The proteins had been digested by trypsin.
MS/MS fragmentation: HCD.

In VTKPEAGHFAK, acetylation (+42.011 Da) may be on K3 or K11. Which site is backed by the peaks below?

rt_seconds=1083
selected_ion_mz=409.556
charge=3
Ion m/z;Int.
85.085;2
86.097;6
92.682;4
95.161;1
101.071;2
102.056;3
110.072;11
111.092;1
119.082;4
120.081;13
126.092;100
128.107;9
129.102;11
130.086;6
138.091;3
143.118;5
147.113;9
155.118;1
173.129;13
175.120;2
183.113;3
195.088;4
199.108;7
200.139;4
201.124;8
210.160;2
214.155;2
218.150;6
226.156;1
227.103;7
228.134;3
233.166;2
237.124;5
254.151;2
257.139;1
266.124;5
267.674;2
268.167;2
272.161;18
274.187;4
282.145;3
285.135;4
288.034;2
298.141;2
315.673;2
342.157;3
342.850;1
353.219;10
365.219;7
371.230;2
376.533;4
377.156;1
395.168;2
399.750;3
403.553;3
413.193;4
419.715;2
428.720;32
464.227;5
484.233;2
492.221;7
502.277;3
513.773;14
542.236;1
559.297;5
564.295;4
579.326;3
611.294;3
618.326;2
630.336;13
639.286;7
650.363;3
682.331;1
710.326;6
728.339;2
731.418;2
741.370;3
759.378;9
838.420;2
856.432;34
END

Result: site K3, VTK(ac)PEAGHFAK. The signal assigned to y_8²⁺ at 428.720, y_6 at 630.336 and y_8 at 856.432 is compatible with K3 and not with K11.

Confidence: 90%
Matched peaks: 102.06 (imm. E), 110.07 (imm. H), 120.08 (imm. F), 126.09 (imm. K(ac)-NH3), 129.10 (y_1-H2O), 130.09 (y_1-NH3), 143.12 (imm. K(ac)), 147.11 (y_1), 173.13 (a_2), 183.11 (y_3²⁺), 195.09 (GH internal), 199.11 (PE-CO internal), 200.14 (y_2-H2O), 201.12 (b_2), 218.15 (y_2), 227.10 (PE internal), 254.15 (TK(ac)-H2O internal), 257.14 (HF-CO internal), 266.12 (AGH internal), 268.17 (K(ac)P internal), 272.16 (TK(ac) internal), 285.14 (HF internal), 298.14 (PEA internal), 315.67 (y_6²⁺), 342.16 (GHF internal), 342.85 (y_9³⁺), 353.22 (b_3-H2O), 365.22 (y_3), 371.23 (b_3), 376.53 (y_10³⁺), 395.17 (EAGH internal), 403.55 (precursor-H2O³⁺), 413.19 (AGHF internal), 419.72 (y_8-H2O²⁺), 428.72 (y_8²⁺), 492.22 (PEAGH internal), 502.28 (y_4), 513.77 (y_9²⁺), 559.30 (y_5), 564.30 (y_10²⁺), 630.34 (y_6), 639.29 (PEAGHF internal), 741.37 (y_7-H2O), 759.38 (y_7), 838.42 (y_8-H2O), 856.43 (y_8)